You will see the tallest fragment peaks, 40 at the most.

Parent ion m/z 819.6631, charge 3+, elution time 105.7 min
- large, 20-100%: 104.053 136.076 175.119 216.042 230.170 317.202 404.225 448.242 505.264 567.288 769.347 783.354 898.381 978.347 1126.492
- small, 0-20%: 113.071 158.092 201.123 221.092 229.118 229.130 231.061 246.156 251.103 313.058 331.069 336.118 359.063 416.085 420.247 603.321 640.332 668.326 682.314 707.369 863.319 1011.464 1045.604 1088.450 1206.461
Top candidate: (tmt)-SMGYDDLDY(ph)GMMSDYGTAR
Probability: 99%
Mods: a TMT 6/10/11-plex tag on the N-terminus and phosphorylation on Y9
Formula: C97[13C]4H151N23[15N]O39PS3
Calculated mass: 2455.9575 Da
Precursor mass error: +4.1 ppm
Matched intensity: 89%
Bonds covered: 15 of 18
Source protein: Catenin delta-1 (CTNND1, O60716)
Ions assigned:
  175.119 y_1+
  246.156 y_2+
  404.225 y_4+
  567.288 y_5+
  682.314 y_6+
  769.347 y_7+
  1088.450 y_10+
  317.202 b_1+
  448.242 b_2+
  505.264 b_3+
  668.326 b_4+
  783.354 b_5+
  898.381 b_6+
  1011.464 b_7+
  1126.492 b_8+
  158.092 y_1-NH3+
  229.130 y_2-NH3+
  420.247 a_2+
  640.332 a_4+
  201.123 DL-CO internal
  221.092 GY internal
  229.118 DL internal
  231.061 DD internal
  331.069 DY(ph)-CO internal
  336.118 GYD internal
  359.063 DY(ph) internal
  416.085 DY(ph)G internal
  104.053 M immonium
  136.076 Y immonium
  216.042 Y(ph) immonium
  230.170 cleaved tag

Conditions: Organism of origin: Homo sapiens. Experimental condition: material: epithelial cells; health: HER2-positive breast cancer; extract: phosphotyrosine immunoprecipitation and IMAC phosphopeptide enrichment. The proteins were cleaved with trypsin. Spectra were acquired by HCD fragmentation; the instrument was Q Exactive.